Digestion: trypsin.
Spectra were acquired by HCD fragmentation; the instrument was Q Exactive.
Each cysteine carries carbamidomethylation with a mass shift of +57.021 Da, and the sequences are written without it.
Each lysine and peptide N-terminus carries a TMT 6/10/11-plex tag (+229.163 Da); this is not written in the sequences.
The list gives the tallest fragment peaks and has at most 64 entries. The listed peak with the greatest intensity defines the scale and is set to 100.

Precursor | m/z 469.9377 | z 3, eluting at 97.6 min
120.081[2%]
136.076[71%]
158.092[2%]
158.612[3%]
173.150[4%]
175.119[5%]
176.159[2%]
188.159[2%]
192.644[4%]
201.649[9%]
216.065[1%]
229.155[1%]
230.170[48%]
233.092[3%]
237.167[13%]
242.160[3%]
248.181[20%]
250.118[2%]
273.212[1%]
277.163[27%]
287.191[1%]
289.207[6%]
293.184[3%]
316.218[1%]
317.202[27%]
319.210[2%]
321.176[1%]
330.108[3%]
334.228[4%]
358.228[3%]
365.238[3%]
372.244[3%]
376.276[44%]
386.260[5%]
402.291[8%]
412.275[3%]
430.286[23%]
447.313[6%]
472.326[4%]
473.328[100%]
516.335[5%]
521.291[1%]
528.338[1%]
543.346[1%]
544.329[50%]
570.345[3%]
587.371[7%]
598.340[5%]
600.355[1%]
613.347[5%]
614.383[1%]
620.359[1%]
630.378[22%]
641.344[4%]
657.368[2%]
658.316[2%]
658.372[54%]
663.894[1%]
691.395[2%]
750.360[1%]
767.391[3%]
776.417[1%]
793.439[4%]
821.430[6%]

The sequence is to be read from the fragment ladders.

The precursor at m/z 469.9377, charge 3+, has a neutral mass of 1406.791 Da.

y series, C-terminal end first, starting from the mass of water plus a proton (19.018):
y1 376.276: +357.258 = K(+229.16)
y2 473.328: +97.052 = P
y3 587.371: +114.043 = N
Step from the last y ion to MH+: 820.43 = a gap, left open

b series, N-terminal end first, starting from the mass of a proton (1.007):
b1 317.202: +316.195 = S with the terminal +229.16
b2 430.286: +113.084 = L/I
b3 544.329: +114.043 = N
b4 658.372: +114.043 = N
b5 821.430: +163.058 = Y
Interval from the last b ion to the full peptide (MH+ less H2O): 568.36 = a gap, left open

Match = SINNYNPK, mass (calc.) = 1406.792 Da. Telling L from I takes more than these masses.

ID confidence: confident, 99%
Peak assignments:
* 136.076 = imm Y
* 230.170 = whole tag
* 237.167 = y2^2
* 289.207 = a1
* 317.202 = b1
* 376.276 = y1
* 402.291 = a2
* 412.275 = b2-18
* 430.286 = b2
* 473.328 = y2
* 516.335 = a3
* 544.329 = b3
* 570.345 = y3-17
* 587.371 = y3
* 630.378 = a4
* 641.344 = b4-17
* 658.372 = b4
* 793.439 = a5
* 821.430 = b5